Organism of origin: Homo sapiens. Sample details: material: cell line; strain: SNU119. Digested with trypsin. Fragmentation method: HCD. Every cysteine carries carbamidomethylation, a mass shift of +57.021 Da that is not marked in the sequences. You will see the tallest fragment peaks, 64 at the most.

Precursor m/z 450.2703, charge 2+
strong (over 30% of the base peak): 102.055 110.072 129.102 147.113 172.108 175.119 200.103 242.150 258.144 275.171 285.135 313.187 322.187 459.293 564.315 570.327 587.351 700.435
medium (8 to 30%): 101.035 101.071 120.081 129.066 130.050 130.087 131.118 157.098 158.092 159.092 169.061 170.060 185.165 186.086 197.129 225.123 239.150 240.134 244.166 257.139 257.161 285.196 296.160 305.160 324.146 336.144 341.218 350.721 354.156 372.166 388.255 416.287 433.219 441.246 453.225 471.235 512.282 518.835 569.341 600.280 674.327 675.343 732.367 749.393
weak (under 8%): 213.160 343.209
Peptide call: [Carbamyl]-GVIQAIQK (very strong, 99%)
Modifications: carbamylation on the N-terminus; Molecular formula: C39H70N12O12; Monoisotopic mass: 898.5236 Da; Error: +2.7 ppm; Cleavages seen: 7 of 7
Assignments:
200.103 b2+
700.435 y6+
587.351 y5+
313.187 b3+
129.102 y1-H2O+
459.293 y4+
570.327 y5-NH3+
242.150 internal-IQ
275.171 y2+
147.113 y1+
258.144 y2-NH3+
172.108 a2+
130.087 y1-NH3+
388.255 y3+
257.161 y2-H2O+
101.071 imm. Q
441.246 b4+
185.165 internal-VI-CO
350.721 y6++
512.282 b5+
341.218 internal-VIQ
101.035 b1+
213.160 internal-VI